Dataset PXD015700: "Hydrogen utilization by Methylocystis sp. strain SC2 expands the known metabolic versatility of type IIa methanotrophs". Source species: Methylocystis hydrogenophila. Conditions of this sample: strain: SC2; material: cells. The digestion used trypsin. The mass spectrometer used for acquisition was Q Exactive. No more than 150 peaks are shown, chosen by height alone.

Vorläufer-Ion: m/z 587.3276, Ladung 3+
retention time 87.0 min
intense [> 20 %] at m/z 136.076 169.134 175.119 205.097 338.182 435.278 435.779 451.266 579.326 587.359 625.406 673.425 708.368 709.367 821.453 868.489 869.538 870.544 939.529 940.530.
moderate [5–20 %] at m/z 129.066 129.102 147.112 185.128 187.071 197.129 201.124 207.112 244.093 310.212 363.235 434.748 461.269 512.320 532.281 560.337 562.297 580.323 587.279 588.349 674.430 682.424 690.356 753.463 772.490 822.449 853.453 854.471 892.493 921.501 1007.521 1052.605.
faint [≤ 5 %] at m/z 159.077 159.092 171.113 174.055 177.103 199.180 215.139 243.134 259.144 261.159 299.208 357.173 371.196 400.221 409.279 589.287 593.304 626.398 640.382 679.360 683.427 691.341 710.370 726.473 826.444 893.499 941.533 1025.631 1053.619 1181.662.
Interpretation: LRELLGADALEQLYR
Posterior probability: 99%
Modified residues: none | Monoisotopic mass: 1758.9628 Da | Bonds covered: 11 of 14 | Residues whose order the peaks leave open: L1-L4
Fragment matches: y1+ (175.119); y2+ (338.182); y3+ (451.266); y4+ (579.326); y5+ (708.368); y6+ (821.453); y7+ (892.493); y8+ (1007.521); b4+ (512.320); b5+ (625.406); b6+ (682.424); b7+ (753.463); b8+ (868.489); b8++ (434.748); b9+ (939.529); b10+ (1052.605); b11+ (1181.662); y4-NH3+ (562.297); y5-H2O+ (690.356); y5-NH3+ (691.341); int GA (129.066); int AD-CO (159.077); int LG (171.113); int AL (185.128); int AD (187.071); int EL-CO (215.139); int EL (243.134); int GAD (244.093); int LEQ (371.196); Imm-Y (136.076); b6+ isotope (683.427); y5+ isotope (709.367); y5+ 2nd isotope (710.370); y6+ isotope (822.449); y7+ isotope (893.499); b9+ isotope (940.530); b9+ 2nd isotope (941.533)
Apparently also in the isolation window: FGVPVLVSINK (2+, m/z 586.86): y1+ (147.112); b2+ (205.097); y4+ (461.269); y5+ (560.337); y6+ (673.425); y7+ (772.490); y10+ (1025.631)